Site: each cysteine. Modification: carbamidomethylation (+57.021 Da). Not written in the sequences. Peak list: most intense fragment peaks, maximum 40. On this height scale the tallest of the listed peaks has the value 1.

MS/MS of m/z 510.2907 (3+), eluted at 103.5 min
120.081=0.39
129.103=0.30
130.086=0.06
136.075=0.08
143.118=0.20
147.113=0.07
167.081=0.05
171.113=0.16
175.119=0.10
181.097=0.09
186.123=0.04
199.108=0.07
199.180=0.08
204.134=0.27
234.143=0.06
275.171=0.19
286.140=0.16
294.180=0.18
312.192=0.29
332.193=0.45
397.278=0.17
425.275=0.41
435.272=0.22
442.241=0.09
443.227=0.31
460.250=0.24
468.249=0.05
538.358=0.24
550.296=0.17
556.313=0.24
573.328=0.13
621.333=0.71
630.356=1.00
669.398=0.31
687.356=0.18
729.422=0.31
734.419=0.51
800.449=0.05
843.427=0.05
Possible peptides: {"IPTIIMMVGLQGAGK": "almost certain, 99%"}
Chemical formula: C68H121N17O18S2
Monoisotopic mass: 1527.8517 Da
Explained intensity: 69%
Backbone bonds with an ion: 12 of 14
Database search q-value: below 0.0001
Taxon: Streptococcus mutans
Annotation:
m/z 147.113: y_1
m/z 204.134: y_2
m/z 275.171: y_3
m/z 332.193: y_4
m/z 460.250: y_5
m/z 573.328: y_6
m/z 630.356: y_7
m/z 729.422: y_8
m/z 312.192: b_3
m/z 425.275: b_4
m/z 538.358: b_5
m/z 669.398: b_6
m/z 800.449: b_7
m/z 129.103: y_1-H2O
m/z 130.086: y_1-NH3
m/z 186.123: y_2-H2O
m/z 443.227: y_5-NH3
m/z 556.313: y_6-NH3
m/z 294.180: b_3-H2O
m/z 397.278: a_4
m/z 143.118: int GL-CO
m/z 171.113: int GL
m/z 181.097: int PT-H2O
m/z 199.108: int PT
m/z 687.356: int PTIIMM

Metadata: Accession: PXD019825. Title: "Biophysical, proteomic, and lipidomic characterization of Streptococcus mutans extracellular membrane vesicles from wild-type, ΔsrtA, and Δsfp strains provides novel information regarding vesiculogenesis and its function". The sample is from Streptococcus mutans serotype C. Sample details: material: cytoplasmic membrane; medium: Terleckyj defined medium; genotype: sfp deletion. The peptides come from proteins digested with trypsin. Which instrument? Q Exactive HF.